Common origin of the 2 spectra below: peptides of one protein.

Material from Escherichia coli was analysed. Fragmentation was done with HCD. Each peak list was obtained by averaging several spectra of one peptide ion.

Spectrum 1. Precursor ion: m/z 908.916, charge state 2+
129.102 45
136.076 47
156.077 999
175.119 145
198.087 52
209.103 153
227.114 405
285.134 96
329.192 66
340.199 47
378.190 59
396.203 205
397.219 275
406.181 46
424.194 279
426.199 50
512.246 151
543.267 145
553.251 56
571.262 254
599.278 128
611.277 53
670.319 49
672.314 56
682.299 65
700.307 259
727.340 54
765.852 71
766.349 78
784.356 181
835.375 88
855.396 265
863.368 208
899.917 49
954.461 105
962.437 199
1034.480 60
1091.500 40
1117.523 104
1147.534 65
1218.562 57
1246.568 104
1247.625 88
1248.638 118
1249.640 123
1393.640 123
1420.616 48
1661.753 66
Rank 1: GGTAHFEYVAGGASN[+0.9840]GLAH - near certain
Ion assignments: 136.076 is Imm-Y | 156.077 is y1 | 198.087 is b3-18 | 209.103 is y2-18 | 227.114 is y2 | 285.134 is int HF | 340.199 is y3 | 396.203 is a5 | 397.219 is y4 | 406.181 is b5-18 | 424.194 is b5 | 512.246 is y5 | 543.267 is a6 | 553.251 is b6-18 | 571.262 is b6 | 599.278 is y6 | 670.319 is y7 | 672.314 is a7 | 682.299 is b7-18 | 700.307 is b7 | 727.340 is y8 | 765.852 is y15(2+) | 766.349 is y9-18 | 784.356 is y9 | 835.375 is a8 | 855.396 is y10 | 863.368 is b8 | 899.917 is precursor-18(2+) | 954.461 is y11 | 962.437 is b9 | 1117.523 is y12 | 1218.562 is b13 | 1246.568 is y13 | 1393.640 is y14 | 1420.616 is b15 | 1661.753 is b18

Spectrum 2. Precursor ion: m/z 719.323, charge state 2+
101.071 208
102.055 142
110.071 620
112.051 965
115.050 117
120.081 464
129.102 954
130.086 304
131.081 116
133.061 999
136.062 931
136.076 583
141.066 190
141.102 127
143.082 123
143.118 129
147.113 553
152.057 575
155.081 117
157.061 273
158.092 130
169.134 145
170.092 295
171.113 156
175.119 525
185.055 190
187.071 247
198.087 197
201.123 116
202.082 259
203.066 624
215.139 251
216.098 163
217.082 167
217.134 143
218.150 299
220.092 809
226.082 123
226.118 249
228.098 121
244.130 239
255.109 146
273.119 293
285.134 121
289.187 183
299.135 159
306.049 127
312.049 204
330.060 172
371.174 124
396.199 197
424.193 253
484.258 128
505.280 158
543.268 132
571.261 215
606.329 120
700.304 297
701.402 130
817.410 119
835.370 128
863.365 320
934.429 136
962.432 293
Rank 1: GGTAHFEYVAGGASN - near certain
Ion assignments: 102.055 is Imm-E | 110.071 is Imm-H | 115.050 is b2 | 120.081 is Imm-F | 133.061 is y1 | 136.076 is Imm-Y | 198.087 is b3-18 | 202.082 is y2-18 | 203.066 is y2-17 | 216.098 is b3 | 220.092 is y2 | 273.119 is y3-18 | 396.199 is a5 | 424.193 is b5 | 543.268 is a6 | 571.261 is b6 | 700.304 is b7 | 835.370 is a8 | 863.365 is b8 | 934.429 is a9 | 962.432 is b9

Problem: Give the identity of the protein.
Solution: 6,7-dimethyl-8-ribityllumazine synthase (ribE, P61714).

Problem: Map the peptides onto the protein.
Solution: GGTAHFEYVAGGASN (85-99), GGTAHFEYVAGGASNGLAH (85-103).

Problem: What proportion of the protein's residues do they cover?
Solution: They account for 19 of the protein's 156 residues (12%).